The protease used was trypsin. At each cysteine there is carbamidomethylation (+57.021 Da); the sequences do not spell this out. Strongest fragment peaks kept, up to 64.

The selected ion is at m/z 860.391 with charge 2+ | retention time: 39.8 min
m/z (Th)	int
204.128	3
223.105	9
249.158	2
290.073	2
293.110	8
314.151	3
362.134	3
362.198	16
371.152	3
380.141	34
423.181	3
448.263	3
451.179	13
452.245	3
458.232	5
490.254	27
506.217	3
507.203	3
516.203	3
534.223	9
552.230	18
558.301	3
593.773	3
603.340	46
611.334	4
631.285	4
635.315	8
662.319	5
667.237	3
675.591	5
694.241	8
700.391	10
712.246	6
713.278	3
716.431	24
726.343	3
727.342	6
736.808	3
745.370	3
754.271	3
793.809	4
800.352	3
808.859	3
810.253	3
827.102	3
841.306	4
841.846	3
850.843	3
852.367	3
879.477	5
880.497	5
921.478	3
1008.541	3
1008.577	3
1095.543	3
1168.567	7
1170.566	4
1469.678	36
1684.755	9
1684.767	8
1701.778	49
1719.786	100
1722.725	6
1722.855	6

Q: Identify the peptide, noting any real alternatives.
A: SYEATCEYILQNTK, firm, 99%

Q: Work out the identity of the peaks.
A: a2+ at 223.105, YE internal at 293.110, b3-H2O+ at 362.134, y3+ at 362.198, b3+ at 380.141, a4+ at 423.181, b4+ at 451.179, y4+ at 490.254, b5-H2O+ at 534.223, b5+ at 552.230, y5+ at 603.340, y10++ at 635.315, y11-NH3++ at 662.319, b6-H2O+ at 694.241, b6+ at 712.246, y6+ at 716.431, y12-H2O++ at 726.343, b7+ at 841.306, y7+ at 879.477, y8+ at 1008.541, y9+ at 1168.567, y12+ at 1469.678, precursor+ at 1719.786

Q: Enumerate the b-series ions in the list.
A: b3, b4, b5, b6 and b7.

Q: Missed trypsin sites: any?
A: No.

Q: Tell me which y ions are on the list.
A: y3, y4, y5, y6, y7, y8, y9, y10 and y12.

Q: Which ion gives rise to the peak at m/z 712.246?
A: m/z 712.246 = b6+; the first 6 residues (SYEATC), charge 1+.